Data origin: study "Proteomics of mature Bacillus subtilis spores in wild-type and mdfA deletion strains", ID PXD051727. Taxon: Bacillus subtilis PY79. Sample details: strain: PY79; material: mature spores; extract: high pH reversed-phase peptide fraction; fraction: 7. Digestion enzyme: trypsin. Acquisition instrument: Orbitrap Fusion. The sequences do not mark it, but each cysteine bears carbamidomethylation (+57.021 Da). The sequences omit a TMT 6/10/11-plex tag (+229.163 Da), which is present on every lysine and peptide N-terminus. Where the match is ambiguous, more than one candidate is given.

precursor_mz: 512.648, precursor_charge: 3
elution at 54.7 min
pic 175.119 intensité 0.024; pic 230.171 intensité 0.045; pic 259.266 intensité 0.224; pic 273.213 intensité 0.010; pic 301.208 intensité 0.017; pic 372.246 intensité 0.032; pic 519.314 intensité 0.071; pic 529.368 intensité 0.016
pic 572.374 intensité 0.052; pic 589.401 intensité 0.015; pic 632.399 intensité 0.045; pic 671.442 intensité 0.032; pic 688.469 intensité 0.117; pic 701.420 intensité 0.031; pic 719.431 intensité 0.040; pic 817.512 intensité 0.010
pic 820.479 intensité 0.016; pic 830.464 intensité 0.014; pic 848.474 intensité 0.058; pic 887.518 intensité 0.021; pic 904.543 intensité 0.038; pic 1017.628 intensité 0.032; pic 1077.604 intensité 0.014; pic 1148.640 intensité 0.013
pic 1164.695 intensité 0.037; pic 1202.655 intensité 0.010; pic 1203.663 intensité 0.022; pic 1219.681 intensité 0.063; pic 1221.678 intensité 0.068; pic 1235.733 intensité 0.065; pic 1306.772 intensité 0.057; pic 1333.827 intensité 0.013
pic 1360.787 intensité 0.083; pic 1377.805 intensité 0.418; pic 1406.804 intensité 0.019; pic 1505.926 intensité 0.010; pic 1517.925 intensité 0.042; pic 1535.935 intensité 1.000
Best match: AAFLSEVGKR 99%
Calculated mass: 1534.9237 Da; Source protein: Vegetative catalase (katA, P26901); Position in protein: 76-85; Protein's organism: Bacillus subtilis; Observed mass: 1534.922 Da; Residues whose order the peaks leave open: G8-K9
Peak annotations: 175.119 y1 | 230.171 whole tag | 273.213 a1 | 301.208 b1 | 372.246 b2 | 519.314 b3 | 572.374 y3-NH3 | 589.401 y3 | 632.399 b4 | 671.442 y4-NH3 | 688.469 y4 | 701.420 b5-H2O | 719.431 b5 | 817.512 y5 | 820.479 a6 | 830.464 b6-H2O | 848.474 b6 | 887.518 y6-NH3 | 904.543 y6 | 1017.628 y7 | 1164.695 y8 | 1235.733 y9 | 1535.935 precursor